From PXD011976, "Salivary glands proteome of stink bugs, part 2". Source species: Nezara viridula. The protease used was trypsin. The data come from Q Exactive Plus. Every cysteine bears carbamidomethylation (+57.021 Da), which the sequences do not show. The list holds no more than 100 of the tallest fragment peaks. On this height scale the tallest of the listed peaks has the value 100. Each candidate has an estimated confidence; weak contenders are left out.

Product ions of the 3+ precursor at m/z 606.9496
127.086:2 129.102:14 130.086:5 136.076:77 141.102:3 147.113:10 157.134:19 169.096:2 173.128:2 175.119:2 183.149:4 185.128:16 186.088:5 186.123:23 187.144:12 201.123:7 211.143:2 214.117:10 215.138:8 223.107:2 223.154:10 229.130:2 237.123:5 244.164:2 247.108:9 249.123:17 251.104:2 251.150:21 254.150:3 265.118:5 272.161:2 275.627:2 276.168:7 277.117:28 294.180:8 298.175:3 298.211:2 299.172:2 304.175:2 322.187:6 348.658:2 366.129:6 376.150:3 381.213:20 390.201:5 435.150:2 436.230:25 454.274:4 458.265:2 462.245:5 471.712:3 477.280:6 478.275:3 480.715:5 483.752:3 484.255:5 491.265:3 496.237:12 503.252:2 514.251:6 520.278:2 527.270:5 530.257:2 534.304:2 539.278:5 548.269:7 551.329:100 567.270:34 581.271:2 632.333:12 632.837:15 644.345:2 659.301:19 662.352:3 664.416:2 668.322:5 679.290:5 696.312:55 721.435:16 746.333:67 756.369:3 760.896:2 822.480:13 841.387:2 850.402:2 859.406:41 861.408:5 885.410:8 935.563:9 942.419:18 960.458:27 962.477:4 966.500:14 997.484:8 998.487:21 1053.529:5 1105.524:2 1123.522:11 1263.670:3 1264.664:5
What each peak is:
y1-H2O: 129.102
y1-NH3: 130.086
Y immonium: 136.076
y1: 147.113
LA-CO internal: 157.134
LS-CO internal: 173.128
LA internal: 185.128
AN internal: 186.088
TL-CO internal: 187.144
LS internal: 201.123
TL internal: 215.138
SY-CO internal: 223.107
a2: 223.154
YT-CO internal: 237.123
YT-H2O internal: 247.108
SY internal: 251.104
b2: 251.150
YT internal: 265.118
b5-NH3++: 275.627
y2-H2O: 276.168
y2: 294.180
LAN internal: 299.172
b3-H2O: 304.175
b3: 322.187
b6++: 348.658
SYD internal: 366.129
y3: 381.213
b4: 436.230
b8-H2O++: 471.712
b8++: 480.715
y4: 496.237
a5: 539.278
b5: 567.270
y5: 659.301
b6-NH3: 679.290
b6: 696.312
y6: 746.333
y14++: 841.387
y7: 859.406
b8-H2O: 942.419
y8: 960.458
y9-H2O: 1105.524
y9: 1123.522
Peptide candidates:
#1 HLANMEYTLSYDSFK (99%)
Molecular formula: C82H119N19O26S; Monoisotopic mass: 1817.8294 Da; Intensity explained: 59%; Bonds covered: 14 of 14; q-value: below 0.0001; Taxon: Nezara viridula; Neutral mass: 1817.827 Da; Order not shown by the fragments: none